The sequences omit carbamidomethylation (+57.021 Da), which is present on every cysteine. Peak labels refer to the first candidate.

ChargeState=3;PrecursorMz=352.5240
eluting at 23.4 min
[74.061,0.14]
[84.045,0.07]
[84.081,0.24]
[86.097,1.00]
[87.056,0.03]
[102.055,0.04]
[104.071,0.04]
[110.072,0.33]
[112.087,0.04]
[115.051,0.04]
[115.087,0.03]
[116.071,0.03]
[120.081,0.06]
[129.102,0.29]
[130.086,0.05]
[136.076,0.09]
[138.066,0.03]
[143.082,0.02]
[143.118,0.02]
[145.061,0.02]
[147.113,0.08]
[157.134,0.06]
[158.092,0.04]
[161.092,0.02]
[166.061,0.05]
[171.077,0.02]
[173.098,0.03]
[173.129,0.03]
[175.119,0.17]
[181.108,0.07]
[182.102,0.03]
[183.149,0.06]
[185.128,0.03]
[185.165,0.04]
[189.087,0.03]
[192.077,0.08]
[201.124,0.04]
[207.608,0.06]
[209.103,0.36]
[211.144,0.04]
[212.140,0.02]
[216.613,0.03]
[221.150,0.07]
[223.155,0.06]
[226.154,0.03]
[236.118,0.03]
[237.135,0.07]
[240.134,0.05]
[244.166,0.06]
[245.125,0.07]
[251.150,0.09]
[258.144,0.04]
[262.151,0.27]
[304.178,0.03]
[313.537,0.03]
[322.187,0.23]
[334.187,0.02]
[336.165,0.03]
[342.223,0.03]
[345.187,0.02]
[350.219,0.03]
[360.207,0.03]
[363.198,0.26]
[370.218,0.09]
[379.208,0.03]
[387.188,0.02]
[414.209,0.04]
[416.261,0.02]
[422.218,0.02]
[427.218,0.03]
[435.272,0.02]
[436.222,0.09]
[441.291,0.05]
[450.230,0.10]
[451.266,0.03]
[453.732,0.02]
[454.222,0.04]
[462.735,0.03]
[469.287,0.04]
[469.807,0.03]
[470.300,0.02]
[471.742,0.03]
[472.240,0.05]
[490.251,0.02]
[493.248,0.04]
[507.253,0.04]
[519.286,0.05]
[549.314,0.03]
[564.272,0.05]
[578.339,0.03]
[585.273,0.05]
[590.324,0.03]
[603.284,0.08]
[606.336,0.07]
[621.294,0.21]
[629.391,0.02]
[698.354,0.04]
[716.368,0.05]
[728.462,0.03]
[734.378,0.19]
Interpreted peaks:
T immonium 74.061
L/I immonium 86.097
internal-GG-CO 87.056
H immonium 110.072
R-NH3 immonium 112.087
internal-GG 115.051
internal-GS 145.061
a2 157.134
y1-NH3 158.092
internal-ST-CO 161.092
internal-ST-H2O 171.077
y3-H2O^2+ 173.098
y1 175.119
internal-AH-CO 181.108
y3^2+ 182.102
b2 185.128
internal-ST 189.087
internal-AH 209.103
y4-H2O^2+ 216.613
internal-HL-CO 223.155
y2-NH3 245.125
internal-HL 251.150
y2 262.151
b3-H2O 304.178
b3 322.187
y3-H2O 345.187
y3 363.198
internal-AHLG 379.208
y9-H2O^2+ 427.218
b4 435.272
y9^2+ 436.222
y4 450.230
y10-H2O^2+ 462.735
y10^2+ 471.742
y5 507.253
b6 549.314
y6 564.272
a7 578.339
y7-H2O 603.284
b7 606.336
y7 621.294
y8-H2O 716.368
y8 734.378
Leading candidate: LAHLGGGSTSR
Confidence in the match: very strong
Not ruled out: none in contention
Modified residues: none | Monoisotopic mass: 1054.5520 Da | Precursor error: -1.7 ppm | Share of listed intensity explained: 62% | Species: Homo sapiens | Precursor neutral mass: 1054.550 Da | Peptide ends: one end was not made by the enzyme

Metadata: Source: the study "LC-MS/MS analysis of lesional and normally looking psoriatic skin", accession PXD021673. organism=Homo sapiens. Sample conditions: material: healthy skin; clinical group: healthy volunteer. Proteins were subjected to digestion with trypsin. Run on Q Exactive, fragmented with HCD.